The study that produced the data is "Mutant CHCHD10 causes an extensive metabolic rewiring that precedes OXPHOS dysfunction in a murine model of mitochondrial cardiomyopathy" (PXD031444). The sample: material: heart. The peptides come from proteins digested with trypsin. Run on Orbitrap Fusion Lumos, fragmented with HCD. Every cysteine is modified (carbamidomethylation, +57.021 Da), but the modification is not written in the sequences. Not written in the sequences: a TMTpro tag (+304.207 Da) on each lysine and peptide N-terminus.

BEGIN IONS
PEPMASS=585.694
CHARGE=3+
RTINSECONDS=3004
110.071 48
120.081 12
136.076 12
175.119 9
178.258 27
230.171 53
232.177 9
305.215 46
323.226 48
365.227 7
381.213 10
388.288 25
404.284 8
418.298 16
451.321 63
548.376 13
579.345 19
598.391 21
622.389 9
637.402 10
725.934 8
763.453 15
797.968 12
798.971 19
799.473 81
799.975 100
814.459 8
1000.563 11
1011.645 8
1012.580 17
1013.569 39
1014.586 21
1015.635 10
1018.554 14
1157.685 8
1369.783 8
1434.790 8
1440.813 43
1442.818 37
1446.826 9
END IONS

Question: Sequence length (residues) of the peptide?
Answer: The peptide has 7 residues.

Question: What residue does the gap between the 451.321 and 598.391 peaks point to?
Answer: The gap amounts to 147.070; the matching residue is phenylalanine (F) at residue mass 147.068.

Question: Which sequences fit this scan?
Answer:
#1 KGFTDFK (confidence 95%)

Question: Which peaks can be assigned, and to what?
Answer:
* 451.321 = y1+
* 598.391 = y2+
* 814.459 = y4+
* 1018.554 = y6+
* 1157.685 = b5+
* 579.345 = b5++
* 120.081 = imm F
* 305.215 = whole tag

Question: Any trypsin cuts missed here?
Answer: 1 in total, after K1.